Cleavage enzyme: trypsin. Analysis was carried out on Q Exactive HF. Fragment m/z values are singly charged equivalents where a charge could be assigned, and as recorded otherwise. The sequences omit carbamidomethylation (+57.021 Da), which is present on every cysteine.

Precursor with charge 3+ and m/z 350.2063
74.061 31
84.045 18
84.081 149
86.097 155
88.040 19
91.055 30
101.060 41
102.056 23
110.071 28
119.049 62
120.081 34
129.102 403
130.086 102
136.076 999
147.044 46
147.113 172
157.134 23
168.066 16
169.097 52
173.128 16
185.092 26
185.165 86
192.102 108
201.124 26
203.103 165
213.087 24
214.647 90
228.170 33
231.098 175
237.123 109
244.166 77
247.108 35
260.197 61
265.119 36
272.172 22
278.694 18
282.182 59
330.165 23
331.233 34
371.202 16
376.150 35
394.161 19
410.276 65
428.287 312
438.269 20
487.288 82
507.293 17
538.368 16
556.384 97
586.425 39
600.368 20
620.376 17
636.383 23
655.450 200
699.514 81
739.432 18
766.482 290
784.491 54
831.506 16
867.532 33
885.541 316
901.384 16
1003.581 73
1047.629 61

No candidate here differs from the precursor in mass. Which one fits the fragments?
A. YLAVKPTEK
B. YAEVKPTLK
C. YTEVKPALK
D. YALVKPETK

Option C. How many b and y ions match? 3 for A, 4 for B, 13 for C and 3 for D.

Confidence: 0.99
Fragment assignments: 147.113 [y1] | 74.061 [y1 2+] | 260.197 [y2] | 331.233 [y3] | 428.287 [y4] | 214.647 [y4 2+] | 556.384 [y5] | 278.694 [y5 2+] | 655.450 [y6] | 784.491 [y7] | 885.541 [y8] | 265.119 [b2] | 394.161 [b3] | 129.102 [y1-H2O] | 130.086 [y1-NH3] | 410.276 [y4-H2O] | 766.482 [y7-H2O] | 867.532 [y8-H2O] | 247.108 [b2-H2O] | 376.150 [b3-H2O] | 237.123 [a2] | 169.097 [PA internal] | 203.103 [TE-CO internal] | 213.087 [TE-H2O internal] | 228.170 [VK internal] | 231.098 [TE internal] | 282.182 [PAL internal] | 330.165 [TEV internal] | 84.045 [imm. E-H2O] | 84.081 [imm. K-NH3] | 86.097 [imm. L/I] | 102.056 [imm. E] | 136.076 [imm. Y]